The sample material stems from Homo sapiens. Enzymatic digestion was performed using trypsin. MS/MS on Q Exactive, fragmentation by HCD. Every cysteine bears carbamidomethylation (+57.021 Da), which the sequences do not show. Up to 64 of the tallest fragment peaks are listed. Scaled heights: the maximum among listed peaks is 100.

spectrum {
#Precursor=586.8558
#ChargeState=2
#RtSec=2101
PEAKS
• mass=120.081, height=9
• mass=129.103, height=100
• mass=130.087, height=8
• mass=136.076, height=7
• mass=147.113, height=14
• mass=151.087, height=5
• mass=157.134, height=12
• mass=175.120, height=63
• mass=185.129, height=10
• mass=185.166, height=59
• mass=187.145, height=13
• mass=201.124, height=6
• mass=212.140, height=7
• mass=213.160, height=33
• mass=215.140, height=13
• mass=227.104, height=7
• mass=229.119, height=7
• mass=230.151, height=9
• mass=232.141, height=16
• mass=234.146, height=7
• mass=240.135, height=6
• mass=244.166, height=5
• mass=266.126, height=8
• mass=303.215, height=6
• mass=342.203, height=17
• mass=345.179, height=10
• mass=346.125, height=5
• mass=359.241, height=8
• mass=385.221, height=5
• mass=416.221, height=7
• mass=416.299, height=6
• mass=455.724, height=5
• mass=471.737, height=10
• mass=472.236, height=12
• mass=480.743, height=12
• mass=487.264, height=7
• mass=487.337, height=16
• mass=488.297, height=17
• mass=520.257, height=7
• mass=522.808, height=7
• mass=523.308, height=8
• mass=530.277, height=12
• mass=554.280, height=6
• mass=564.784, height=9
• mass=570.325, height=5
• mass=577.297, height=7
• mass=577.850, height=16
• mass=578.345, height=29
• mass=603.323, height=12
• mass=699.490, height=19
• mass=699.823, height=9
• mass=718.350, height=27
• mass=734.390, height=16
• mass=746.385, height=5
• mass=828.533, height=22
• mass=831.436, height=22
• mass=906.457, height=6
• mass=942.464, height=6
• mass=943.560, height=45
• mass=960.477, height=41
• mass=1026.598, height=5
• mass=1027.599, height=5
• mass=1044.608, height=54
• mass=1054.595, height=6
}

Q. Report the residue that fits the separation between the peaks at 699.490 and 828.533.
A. Delta = 129.043; match: glutamate (E) (residue mass 129.043).

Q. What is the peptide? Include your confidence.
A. KTDEIVALKR
Match confidence: confident

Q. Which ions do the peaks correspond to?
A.
175.120	y1
212.140	b2-18
230.151	b2
303.215	y2
342.203	internal EIV
345.179	b3
346.125	internal TDE
416.299	y3
487.337	y4
522.808	y9(2+)
523.308	y9(2+) M+1
577.850	parent-18(2+)
578.345	parent-17(2+)
699.490	y6
828.533	y7
943.560	y8
1026.598	y9-18
1027.599	y9-18 M+1
1044.608	y9

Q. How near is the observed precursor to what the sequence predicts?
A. Theory gives m/z 586.8535; the error is then +3.9 ppm.

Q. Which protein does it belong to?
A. Cyclin-dependent kinase 11A (CDK11A, Q9UQ88), residues 447 to 456 (shared; other genes: 1).

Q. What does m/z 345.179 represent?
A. m/z 345.179 is assigned as b3, that is, the first 3 residues (KTD), charge 1+.